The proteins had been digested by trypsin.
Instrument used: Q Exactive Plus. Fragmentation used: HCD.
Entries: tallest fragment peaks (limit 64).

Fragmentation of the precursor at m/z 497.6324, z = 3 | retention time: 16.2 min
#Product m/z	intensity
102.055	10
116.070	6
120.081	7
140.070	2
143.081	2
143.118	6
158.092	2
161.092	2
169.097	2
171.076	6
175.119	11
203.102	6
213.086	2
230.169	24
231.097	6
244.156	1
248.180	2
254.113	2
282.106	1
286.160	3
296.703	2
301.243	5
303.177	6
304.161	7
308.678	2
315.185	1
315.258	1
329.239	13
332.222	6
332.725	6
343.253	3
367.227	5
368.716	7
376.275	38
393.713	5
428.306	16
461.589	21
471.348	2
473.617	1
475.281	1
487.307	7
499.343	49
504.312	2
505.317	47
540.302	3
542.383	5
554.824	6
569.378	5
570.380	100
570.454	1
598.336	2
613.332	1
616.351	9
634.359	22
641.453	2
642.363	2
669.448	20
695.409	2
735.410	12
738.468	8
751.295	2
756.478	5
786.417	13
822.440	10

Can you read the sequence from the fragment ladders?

Neutral mass 1489.875 Da (precursor m/z 497.6324, 3+).

The y-ion series, read from the C-terminus, with a start of 19.018 (water plus a proton):
y1 376.275: +357.257 = K(+229.16)
y2 505.317: +129.042 = E
y3 634.359: +129.042 = E
y4 735.410: +101.051 = T
y5 822.440: +87.030 = S
Gap between the last y ion and the whole peptide (MH+): 668.44 = a gap that this step does not resolve

Stepping through the b ions from the N-terminus, beginning from a proton (1.007):
b1 329.239: +328.232 = V with the terminal +229.16
b2 428.306: +99.067 = V
b3 499.343: +71.037 = A
b4 570.380: +71.037 = A
b5 669.448: +99.068 = V
b6 756.478: +87.030 = S

Result: [+229.1629]-VVAAVSTEEK[+229.1629], 1489.876 Da (calculated).

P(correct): 99%
Peak identities: 102.055 (immonium E); 143.081 (internal AA); 203.102 (internal TE-28); 213.086 (internal TE-18); 230.169 (intact tag); 231.097 (internal TE); 244.156 (y2-18^2); 301.243 (a1); 308.678 (y3-18^2); 329.239 (b1); 376.275 (y1); 428.306 (b2); 471.348 (a3); 487.307 (y2-18); 499.343 (b3); 505.317 (y2); 542.383 (a4); 570.380 (b4); 616.351 (y3-18); 634.359 (y3); 641.453 (a5); 669.448 (b5); 735.410 (y4); 738.468 (b6-18); 756.478 (b6); 822.440 (y5)